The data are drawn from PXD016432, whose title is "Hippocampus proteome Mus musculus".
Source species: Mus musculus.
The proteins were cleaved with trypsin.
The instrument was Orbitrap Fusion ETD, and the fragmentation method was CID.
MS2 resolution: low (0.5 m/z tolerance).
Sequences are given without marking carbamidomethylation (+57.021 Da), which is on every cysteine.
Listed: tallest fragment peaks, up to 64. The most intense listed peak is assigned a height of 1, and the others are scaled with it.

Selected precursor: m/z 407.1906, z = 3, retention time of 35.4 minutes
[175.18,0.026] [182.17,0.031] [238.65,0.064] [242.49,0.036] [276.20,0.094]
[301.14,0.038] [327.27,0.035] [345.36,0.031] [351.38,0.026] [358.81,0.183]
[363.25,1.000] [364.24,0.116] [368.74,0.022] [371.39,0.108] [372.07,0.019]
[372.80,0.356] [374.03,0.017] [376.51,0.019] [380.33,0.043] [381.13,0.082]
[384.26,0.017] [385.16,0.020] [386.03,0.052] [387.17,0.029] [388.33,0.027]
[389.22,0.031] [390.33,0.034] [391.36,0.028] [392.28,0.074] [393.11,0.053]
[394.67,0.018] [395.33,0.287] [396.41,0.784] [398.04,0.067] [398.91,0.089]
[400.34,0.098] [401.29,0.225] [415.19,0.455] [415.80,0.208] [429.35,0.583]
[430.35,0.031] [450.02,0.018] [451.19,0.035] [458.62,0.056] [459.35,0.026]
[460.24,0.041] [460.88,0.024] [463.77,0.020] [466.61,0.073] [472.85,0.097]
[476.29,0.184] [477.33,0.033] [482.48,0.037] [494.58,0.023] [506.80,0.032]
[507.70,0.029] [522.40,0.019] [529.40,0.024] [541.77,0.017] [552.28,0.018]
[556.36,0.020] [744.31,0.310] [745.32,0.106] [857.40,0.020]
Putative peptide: SQFLDHEDTK 0.25
Observed mass: 1218.550 Da
Annotation:
363.25  y3 or b3
372.80  y6^2
401.29  prec-H2O^3
429.35  y7^2 or b7^2
459.35  b4-NH3
476.29  b4
477.33  b4 M+1
744.31  y6
745.32  y6 M+1